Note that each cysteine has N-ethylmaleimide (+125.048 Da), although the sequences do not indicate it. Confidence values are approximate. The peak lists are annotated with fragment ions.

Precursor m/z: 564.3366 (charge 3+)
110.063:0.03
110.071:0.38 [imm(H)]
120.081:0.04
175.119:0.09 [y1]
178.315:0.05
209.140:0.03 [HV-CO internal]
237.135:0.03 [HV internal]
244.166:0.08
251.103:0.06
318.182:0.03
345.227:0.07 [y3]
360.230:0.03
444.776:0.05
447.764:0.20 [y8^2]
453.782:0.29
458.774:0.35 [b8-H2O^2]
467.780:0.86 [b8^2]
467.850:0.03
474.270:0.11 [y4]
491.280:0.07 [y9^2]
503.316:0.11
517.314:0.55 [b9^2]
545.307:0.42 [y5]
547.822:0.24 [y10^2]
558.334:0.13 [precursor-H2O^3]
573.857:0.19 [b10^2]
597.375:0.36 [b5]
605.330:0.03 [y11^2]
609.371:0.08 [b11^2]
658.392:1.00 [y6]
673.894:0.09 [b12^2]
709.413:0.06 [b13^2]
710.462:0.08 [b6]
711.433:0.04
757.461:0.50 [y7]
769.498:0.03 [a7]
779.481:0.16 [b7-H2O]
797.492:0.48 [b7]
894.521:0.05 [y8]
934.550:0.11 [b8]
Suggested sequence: LRVIDISHVLAEAVR
Confidence: high, 99%
Mods: none
Molecular formula: C75H131N23O21
Theoretical neutral mass: 1689.9890 Da
Matched intensity: 89%

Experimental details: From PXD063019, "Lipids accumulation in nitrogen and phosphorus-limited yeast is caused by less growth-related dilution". Organisms in this study: Yarrowia lipolytica and Rhodotorula toruloides. Conditions of this sample: strain: IFO0880; material: cells; method: label-free data-dependent acquisition, Orbitrap Fusion Lumos. The protease here was trypsin. The fragments were produced by HCD.